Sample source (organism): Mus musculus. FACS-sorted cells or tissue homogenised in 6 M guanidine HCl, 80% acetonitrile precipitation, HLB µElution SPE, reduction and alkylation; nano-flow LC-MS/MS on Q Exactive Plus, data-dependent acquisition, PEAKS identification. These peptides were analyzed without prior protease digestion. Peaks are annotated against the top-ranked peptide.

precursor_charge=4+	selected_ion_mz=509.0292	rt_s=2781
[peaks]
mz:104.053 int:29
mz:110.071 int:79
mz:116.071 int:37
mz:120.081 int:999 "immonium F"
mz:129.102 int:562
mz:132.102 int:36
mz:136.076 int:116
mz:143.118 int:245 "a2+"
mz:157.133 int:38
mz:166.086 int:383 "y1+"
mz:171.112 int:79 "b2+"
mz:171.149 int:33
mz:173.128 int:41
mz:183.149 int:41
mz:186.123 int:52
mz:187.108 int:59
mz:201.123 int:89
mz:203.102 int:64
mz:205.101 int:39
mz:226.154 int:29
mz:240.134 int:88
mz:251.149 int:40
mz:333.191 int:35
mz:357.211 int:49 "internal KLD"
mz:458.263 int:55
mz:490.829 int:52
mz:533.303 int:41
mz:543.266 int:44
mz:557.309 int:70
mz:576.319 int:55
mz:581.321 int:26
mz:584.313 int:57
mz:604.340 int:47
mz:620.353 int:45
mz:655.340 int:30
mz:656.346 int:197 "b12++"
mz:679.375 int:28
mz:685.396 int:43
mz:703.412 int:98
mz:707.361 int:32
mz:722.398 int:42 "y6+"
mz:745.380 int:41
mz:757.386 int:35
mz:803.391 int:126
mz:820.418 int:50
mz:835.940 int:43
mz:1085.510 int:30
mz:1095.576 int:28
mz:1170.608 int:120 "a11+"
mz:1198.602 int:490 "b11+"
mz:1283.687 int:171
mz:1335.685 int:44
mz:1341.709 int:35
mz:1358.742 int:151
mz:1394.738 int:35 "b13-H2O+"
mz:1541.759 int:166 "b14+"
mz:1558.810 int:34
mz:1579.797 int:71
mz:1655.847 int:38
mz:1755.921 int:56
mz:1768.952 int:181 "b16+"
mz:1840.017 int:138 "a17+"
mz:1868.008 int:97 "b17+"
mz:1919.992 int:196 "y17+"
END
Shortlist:
* IGEKLDEREAGITEKVVF (0.90)
PTMs: none; Matched intensity: 52%; Bonds covered: 7 of 17; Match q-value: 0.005; Organism: Mus musculus; Neutral mass: 2032.088 Da